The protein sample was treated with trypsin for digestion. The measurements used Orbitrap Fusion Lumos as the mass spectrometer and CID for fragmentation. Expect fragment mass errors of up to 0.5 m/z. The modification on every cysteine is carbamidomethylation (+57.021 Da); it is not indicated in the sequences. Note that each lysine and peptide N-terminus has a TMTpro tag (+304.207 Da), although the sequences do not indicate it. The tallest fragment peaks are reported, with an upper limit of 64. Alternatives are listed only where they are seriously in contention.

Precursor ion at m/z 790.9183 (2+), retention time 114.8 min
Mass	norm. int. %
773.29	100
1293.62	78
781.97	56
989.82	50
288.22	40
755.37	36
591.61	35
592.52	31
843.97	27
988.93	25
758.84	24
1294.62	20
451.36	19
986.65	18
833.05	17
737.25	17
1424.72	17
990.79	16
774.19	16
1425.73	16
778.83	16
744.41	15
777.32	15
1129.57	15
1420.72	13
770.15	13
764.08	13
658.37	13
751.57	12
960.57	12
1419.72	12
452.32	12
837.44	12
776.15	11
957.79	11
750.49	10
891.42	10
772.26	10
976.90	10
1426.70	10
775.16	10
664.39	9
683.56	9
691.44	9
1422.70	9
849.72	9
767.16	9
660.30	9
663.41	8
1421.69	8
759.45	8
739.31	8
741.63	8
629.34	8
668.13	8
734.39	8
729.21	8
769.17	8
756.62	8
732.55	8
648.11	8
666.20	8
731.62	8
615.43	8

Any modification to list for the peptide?
None.

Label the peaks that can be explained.
1293.62  b(8)
781.97  prec-H2O++
288.22  y(2)
1294.62  b(8) 13C
744.41  b(3)
1129.57  y(9)
960.57  b(5)-H2O
837.44  y(7)
891.42  b(4)
615.43  b(2)

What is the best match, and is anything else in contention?
FYEFSLSDLR (prob. 0.95)

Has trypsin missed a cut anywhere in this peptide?
The peptide contains none.

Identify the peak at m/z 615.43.
mz=615.43; ion=b(2); description=the first 2 residues (FY), charge 1+